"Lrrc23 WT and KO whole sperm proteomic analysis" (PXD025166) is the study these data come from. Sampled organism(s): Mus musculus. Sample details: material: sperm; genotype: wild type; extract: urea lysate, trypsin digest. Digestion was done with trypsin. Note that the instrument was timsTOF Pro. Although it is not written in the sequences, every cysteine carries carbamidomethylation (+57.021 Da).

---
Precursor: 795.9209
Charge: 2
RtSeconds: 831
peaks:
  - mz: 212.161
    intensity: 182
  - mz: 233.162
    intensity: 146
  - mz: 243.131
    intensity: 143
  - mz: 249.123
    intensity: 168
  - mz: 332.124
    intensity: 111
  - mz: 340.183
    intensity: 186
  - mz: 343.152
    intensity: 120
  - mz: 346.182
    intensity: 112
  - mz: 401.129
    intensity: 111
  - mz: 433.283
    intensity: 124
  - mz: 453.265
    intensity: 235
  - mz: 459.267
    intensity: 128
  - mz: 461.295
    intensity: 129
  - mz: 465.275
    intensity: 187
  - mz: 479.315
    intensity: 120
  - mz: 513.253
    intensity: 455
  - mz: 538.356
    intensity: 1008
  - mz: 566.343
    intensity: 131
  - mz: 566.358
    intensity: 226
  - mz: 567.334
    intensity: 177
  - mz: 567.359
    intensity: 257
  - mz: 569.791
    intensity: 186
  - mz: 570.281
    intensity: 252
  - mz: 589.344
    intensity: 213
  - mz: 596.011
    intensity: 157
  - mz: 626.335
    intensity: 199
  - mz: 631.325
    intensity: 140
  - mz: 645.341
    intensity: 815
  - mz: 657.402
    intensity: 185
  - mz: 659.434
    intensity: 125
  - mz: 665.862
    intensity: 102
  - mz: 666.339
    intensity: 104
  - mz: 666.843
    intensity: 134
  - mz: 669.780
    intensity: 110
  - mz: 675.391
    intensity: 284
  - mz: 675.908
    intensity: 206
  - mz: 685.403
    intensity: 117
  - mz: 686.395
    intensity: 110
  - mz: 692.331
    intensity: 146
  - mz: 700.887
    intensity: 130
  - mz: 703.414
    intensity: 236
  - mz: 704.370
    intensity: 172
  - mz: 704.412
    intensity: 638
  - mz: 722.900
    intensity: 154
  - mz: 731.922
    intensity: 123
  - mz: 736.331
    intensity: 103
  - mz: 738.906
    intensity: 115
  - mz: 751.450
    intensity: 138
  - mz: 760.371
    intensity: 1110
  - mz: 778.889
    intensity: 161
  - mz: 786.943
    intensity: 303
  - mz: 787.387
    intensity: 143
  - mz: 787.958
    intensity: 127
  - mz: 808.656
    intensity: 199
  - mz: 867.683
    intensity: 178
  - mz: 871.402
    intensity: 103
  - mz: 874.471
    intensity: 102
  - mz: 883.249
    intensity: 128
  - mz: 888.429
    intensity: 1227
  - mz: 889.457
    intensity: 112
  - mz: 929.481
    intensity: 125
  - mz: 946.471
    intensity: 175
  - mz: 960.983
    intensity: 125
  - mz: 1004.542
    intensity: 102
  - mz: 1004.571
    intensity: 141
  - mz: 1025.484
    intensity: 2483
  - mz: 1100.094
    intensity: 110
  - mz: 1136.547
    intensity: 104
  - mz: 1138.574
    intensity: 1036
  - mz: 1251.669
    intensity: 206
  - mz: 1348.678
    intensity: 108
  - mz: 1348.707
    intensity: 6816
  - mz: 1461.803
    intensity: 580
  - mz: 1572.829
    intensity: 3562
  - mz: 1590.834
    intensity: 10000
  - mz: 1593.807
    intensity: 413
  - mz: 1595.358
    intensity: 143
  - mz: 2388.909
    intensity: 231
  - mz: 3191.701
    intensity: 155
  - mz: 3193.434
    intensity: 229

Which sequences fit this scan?
ELPILHQDWLNGR - 0.99

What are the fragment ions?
[(243.13, "b2"), (340.18, "b3"), (346.18, "y3"), (453.27, "b4"), (459.27, "y4"), (513.25, "y8(2+)"), (538.36, "a5"), (566.36, "b5"), (569.79, "y9(2+)"), (589.34, "int PILHQ"), (626.34, "y10(2+)"), (645.34, "y5"), (665.86, "y11-H2O(2+)"), (666.34, "y11-NH3(2+)"), (666.84, "y11-NH3(2+) M+1"), (685.40, "b6-H2O"), (703.41, "b6"), (704.37, "int PILHQD"), (722.90, "y12-NH3(2+)"), (760.37, "y6"), (871.40, "y7-NH3"), (888.43, "y7"), (929.48, "b8-NH3"), (1025.48, "y8"), (1138.57, "y9"), (1251.67, "y10"), (1348.71, "y11"), (1461.80, "y12"), (1590.83, "prec")]

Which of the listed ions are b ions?
b2, b3, b4, b5 and b6.

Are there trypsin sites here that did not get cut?
None.

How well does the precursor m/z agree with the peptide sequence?
From the calculated m/z, 795.9230, an error of -2.6 ppm follows.